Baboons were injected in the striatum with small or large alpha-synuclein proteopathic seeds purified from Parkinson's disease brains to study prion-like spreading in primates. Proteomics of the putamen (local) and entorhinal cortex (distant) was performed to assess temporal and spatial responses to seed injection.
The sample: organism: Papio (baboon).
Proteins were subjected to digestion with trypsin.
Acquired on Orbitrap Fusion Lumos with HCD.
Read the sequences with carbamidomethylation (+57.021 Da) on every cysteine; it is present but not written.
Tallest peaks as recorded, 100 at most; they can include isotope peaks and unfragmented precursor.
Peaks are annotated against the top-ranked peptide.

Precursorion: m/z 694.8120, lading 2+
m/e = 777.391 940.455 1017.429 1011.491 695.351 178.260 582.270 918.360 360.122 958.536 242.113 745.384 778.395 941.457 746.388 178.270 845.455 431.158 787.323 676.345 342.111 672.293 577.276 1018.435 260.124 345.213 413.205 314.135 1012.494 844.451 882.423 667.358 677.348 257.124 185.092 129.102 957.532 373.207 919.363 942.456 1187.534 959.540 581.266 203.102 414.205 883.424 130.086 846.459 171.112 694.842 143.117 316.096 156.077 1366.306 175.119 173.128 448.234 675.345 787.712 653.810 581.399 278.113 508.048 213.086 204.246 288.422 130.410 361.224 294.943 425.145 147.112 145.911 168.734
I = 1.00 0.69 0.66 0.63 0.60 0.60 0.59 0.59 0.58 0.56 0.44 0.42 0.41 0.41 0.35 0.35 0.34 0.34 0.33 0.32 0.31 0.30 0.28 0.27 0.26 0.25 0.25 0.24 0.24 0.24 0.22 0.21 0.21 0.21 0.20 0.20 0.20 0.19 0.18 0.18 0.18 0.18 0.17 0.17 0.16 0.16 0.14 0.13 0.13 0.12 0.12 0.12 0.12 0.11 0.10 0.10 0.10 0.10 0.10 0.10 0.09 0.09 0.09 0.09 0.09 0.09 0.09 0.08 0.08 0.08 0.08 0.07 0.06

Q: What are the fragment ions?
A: y1 at 175.119, a2 at 203.102, b2-H2O at 213.086, b3-CH4SO at 314.135, b3-H2O at 360.122, b4-H2O at 431.158, y3 at 448.234, y4 at 577.276, y5 at 676.345, y5 13C at 677.348, y6 at 777.391, y6 13C at 778.395, y7 at 940.455, y7 13C at 941.457, y7 13C2 at 942.456, y8 at 1011.491, y8 13C at 1012.494

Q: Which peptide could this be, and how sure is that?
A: ETM(+15.99)AYTVECLR, high, 99%

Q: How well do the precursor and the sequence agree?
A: By calculation the m/z is 694.8129, which means an error of -1.3 ppm.

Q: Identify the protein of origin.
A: Cytochrome b-c1 complex subunit 2, mitochondrial (UQCRC2, A0A096NHA5, Papio anubis), residues 117 to 127.

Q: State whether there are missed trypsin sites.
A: None.